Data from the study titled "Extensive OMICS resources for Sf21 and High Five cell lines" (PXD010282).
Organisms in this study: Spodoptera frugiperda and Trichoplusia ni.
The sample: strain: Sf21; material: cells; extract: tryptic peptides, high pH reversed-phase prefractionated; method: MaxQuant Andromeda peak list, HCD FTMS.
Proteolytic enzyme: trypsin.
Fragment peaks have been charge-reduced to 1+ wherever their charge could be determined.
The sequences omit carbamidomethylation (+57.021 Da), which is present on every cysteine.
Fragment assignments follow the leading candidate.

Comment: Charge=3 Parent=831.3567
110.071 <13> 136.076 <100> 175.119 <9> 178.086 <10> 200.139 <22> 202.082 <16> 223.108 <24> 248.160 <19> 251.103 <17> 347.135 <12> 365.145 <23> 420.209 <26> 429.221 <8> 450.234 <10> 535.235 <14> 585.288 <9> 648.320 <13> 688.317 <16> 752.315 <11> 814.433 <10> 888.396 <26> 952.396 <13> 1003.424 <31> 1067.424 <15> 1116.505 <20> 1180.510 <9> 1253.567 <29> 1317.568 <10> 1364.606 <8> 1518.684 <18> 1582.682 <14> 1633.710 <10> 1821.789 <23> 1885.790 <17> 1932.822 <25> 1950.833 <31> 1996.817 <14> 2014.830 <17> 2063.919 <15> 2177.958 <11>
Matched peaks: y1 at 175.119, y6 at 752.315, y8 at 952.396, y9 at 1067.424, y10 at 1180.510, y11 at 1317.568, y13 at 1582.682, y16 at 1885.790, y17 at 2014.830, b2 at 251.103, b3 at 365.145, y6-64 at 688.317, y8-64 at 888.396, y9-64 at 1003.424, y10-64 at 1116.505, y11-64 at 1253.567, y13-64 at 1518.684, y14-64 at 1633.710, y16-64 at 1821.789, y17-64 at 1950.833, y17-18 at 1996.817, y18-64 at 2063.919, y19-64 at 2177.958, b3-18 at 347.135, a2 at 223.108, internal SN at 202.082, H immonium at 110.071, Y immonium at 136.076
Peptide call: YSNIESTDHQHLDAEM(+15.99)QGNMR
Estimated confidence: 0.70
Other contenders: YSNIESTDHQHLDAEMQGNM(+15.99)R 0.25
The fragments leave the site open.